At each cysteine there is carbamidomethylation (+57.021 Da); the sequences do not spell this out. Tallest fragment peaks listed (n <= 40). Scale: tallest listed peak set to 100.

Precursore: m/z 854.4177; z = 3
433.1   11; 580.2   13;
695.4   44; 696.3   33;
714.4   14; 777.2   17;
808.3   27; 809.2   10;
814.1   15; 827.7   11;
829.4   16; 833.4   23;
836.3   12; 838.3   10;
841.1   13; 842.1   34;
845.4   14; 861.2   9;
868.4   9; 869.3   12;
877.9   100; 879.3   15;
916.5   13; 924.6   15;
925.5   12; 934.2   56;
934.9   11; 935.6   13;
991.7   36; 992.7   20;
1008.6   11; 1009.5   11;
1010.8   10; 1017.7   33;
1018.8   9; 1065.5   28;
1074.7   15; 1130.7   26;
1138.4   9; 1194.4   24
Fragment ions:
433.1 → y3+
580.2 → y4+
695.4 → y5+
808.3 → y6+
879.3 → y7+
924.6 → y15++
1017.7 → y16++
1130.7 → y18++
714.4 → b6+
777.2 → b13++
842.1 → b14++
877.9 → b15++
934.2 → b16++
991.7 → b17++
868.4 → b15-H2O++
1008.6 → y16-H2O++ or y8+
809.2 → y6+ M+1
Peptide: TAEIIWQPDEKIEEALDFEER (confidence 99%)
Calculated mass: 2560.2333 Da; Explained intensity: 58%; Backbone bonds with an ion: 9 of 20; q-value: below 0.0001; Neutral mass: 2560.231 Da; Stretches of unproven order: T1-E3, Q7-E13, E19-R21

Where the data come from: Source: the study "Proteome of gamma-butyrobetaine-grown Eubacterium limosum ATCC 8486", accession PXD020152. The sample comes from Eubacterium limosum. The sample: strain: ATCC 8486; genome: CP019962.1; material: cells; treatment: gamma-butyrobetaine as growth substrate; dose: 50 mM; medium: defined anaerobic low salt medium. The proteins underwent trypsin digestion. Measured on Orbitrap Fusion. The fragment scans are low resolution (about ±0.5 m/z).